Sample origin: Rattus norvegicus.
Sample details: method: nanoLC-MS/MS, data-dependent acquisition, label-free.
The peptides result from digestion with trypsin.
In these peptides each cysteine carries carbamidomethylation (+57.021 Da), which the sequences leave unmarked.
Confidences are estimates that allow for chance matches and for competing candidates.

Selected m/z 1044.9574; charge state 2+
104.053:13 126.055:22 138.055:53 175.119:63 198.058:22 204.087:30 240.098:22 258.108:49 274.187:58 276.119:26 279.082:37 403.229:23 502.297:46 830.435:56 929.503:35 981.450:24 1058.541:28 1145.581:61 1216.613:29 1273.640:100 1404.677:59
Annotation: imm. M = 104.053; y1 = 175.119; b3-H2O = 258.108; y2 = 274.187; b3 = 276.119; internal MM(ox) = 279.082; y3 = 403.229; y4 = 502.297; y7 = 830.435; y8 = 929.503; y9 = 1058.541; y10 = 1145.581; y11 = 1216.613; y12 = 1273.640; y13 = 1404.677
Sequence: TSSMMM(ox)MGASEVAQEVEVR
Estimated confidence: more likely than not, 75%
Could also be: TSSMM(ox)MMGASEVAQEVEVR, less likely, 15%; TSSM(ox)MMMGASEVAQEVEVR, less likely, 5%
Precursor neutral mass: 2087.900 Da